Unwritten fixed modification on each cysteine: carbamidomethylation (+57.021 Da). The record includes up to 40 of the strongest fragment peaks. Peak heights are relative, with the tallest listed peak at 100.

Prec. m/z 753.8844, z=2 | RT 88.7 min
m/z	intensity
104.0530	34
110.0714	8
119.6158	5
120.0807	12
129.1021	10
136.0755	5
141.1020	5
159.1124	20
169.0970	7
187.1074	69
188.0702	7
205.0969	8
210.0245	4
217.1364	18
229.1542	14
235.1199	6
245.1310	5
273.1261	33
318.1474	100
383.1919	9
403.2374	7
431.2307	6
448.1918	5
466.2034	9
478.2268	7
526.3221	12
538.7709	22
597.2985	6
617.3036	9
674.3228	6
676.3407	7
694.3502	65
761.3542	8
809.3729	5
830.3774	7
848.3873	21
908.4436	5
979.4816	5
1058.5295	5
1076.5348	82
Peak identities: 104.0530: immonium M, 110.0714: immonium H, 159.1124: a2, 169.0970: b2-H2O, 187.1074: b2, 217.1364: MI-CO internal, 229.1542: y2, 235.1199: PH internal, 245.1310: MI internal, 318.1474: b3, 383.1919: PAVD internal, 403.2374: a4, 431.2307: b4, 466.2034: PHGSS internal, 538.7709: y11^2, 597.2985: y6, 617.3036: PAVDPH internal, 676.3407: y7-H2O, 694.3502: y7, 809.3729: y8, 908.4436: y9, 979.4816: y10, 1058.5295: y11-H2O, 1076.5348: y11
Sequences that fit:
1. SVMIPAVDPHGSSPL - confident
PTMs: none
Mass error: -0.4 ppm
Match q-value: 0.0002
From protein: Microtubule-associated serine/threonine-protein kinase 1 (MAST1, Q9Y2H9)
Protein positions: 919-933
Observed mass: 1505.754 Da
Stretches of unproven order: S1-V2, H10-S13, P14-L15

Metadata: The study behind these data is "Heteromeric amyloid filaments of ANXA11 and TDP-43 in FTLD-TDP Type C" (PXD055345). The biological source of the sample is Homo sapiens. The digestion used chymotrypsin. Data were collected with HCD fragmentation on Q Exactive Plus.